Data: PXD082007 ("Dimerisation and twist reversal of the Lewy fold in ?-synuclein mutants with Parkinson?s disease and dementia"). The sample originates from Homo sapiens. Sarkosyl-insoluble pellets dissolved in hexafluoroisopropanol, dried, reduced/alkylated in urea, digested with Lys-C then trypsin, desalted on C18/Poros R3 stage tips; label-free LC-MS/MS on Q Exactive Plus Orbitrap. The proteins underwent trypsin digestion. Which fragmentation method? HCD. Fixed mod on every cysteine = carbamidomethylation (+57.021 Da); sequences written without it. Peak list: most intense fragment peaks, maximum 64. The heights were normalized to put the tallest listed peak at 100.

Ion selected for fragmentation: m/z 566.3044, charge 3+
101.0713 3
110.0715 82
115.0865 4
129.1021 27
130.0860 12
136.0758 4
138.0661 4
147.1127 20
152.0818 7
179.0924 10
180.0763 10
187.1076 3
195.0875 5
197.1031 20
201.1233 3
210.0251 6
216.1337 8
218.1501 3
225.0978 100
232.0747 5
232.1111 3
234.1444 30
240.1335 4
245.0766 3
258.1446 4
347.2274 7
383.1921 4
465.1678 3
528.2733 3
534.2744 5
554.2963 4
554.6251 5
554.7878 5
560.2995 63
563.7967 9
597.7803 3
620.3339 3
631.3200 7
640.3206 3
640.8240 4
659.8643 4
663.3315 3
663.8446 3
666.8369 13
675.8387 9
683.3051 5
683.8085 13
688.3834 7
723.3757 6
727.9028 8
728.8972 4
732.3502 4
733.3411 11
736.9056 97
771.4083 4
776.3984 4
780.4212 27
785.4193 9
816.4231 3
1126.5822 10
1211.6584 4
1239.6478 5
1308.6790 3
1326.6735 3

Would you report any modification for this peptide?
The answer is no.

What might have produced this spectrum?
HSPGPTRTVSTGTALSK (99%)

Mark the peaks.
immonium H 110.0715 | y1-H2O 129.1021 | y1-NH3 130.0860 | y1 147.1127 | internal VS 187.1076 | a2 197.1031 | y4-NH3^2+ 201.1233 | y2-H2O 216.1337 | b2 225.0978 | y2 234.1444 | y3 347.2274 | p-H2O^3+ 560.2995 | b13-H2O^2+ 631.3200 | b13^2+ 640.3206 | b13^2+ isotope 640.8240 | y13^2+ 659.8643 | b14-H2O^2+ 666.8369 | b14^2+ 675.8387 | y14^2+ 688.3834 | b15-H2O^2+ 723.3757 | y15-H2O^2+ 727.9028 | y15^2+ 736.9056 | y16-H2O^2+ 771.4083 | y16^2+ 780.4212

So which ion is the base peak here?
That peak, m/z 225.0978, is b2: the first 2 residues (HS), charge 1+.

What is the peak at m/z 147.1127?
That's y1 at m/z 147.1127, in other words the last residue (K), charge 1+.